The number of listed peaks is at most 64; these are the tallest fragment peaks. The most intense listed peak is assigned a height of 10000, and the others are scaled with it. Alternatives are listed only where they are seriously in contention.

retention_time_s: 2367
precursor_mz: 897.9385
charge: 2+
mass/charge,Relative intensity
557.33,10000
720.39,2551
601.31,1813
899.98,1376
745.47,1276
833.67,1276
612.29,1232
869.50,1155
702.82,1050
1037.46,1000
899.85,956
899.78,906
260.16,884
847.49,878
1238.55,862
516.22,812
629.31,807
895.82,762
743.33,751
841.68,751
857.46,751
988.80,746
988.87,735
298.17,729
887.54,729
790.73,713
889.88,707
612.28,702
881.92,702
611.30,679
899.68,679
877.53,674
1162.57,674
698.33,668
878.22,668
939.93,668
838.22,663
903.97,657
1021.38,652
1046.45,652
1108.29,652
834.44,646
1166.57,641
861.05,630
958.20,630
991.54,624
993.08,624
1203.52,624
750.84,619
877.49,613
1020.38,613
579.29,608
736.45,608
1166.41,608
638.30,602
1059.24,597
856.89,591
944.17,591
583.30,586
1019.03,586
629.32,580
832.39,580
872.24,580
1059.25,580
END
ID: GWGNTLSSGTNYPSLLQ
Certainty: 0.90
Not ruled out: nothing close
Calculated monoisotopic mass: 1793.8584 Da | Precursor mass error: +2.2 ppm | Matched intensity: 35% | Backbone bonds with an ion: 6 of 16 | Protein: trypsin (Prss3b, Q9CPN9) | Taxon: Mus musculus
Annotation: 260.16 is y2+, 557.33 is y5+, 720.39 is y6+, 834.44 is y7+, 1166.57 is y11+, 516.22 is b5+, 629.31 is b6+, 1238.55 is b12+, 611.30 is b6-H2O+, 612.28 is b6-NH3+, 698.33 is b7-H2O+, 601.31 is a6+

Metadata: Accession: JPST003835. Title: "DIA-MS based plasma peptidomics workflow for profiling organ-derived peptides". The origin of the sample is Mus musculus. Sample details: material: pancreas; extract: endogenous peptide extract. No protease step here; the peptides were measured undigested. Spectra from timsTOF HT.